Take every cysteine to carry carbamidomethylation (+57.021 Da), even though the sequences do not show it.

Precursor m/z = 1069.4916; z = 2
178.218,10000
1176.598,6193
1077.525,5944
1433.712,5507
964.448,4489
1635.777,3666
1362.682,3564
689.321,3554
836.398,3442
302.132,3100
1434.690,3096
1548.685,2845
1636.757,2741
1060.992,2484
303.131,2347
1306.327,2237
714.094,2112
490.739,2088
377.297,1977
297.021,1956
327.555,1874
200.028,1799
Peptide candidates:
#1 QSSAESDAWVLQFAEAENR, 0.99
Modified residues: none | Elemental formula: C91H136N26O34 | Monoisotopic mass: 2136.9712 Da | Error: -1.2 ppm | Bonds covered: 9 of 18 | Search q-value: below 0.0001 | Protein match: Putative nucleotidyltransferase MAB21L1 (MAB21L1, Q13394) | Observed mass: 2136.969 Da
Explained peaks:
303.131  b3
689.321  y6
836.398  y7
964.448  y8
1060.992  p-NH3^2+
1077.525  y9
1176.598  y10
1362.682  y11
1433.712  y12
1635.777  y14

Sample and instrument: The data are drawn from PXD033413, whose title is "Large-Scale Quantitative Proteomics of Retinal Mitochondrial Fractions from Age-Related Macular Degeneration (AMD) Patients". Sample organism: Homo sapiens. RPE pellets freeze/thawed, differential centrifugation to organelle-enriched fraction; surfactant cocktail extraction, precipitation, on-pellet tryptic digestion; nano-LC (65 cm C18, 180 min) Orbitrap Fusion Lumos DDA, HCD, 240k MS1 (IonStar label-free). Experimental condition: material: retinal pigment epithelium, organelle-enriched fraction; clinical group: early AMD (Minnesota Grading System stage 2). Proteins were proteolysed with trypsin. The experiment used Orbitrap Fusion Lumos as its mass spectrometer.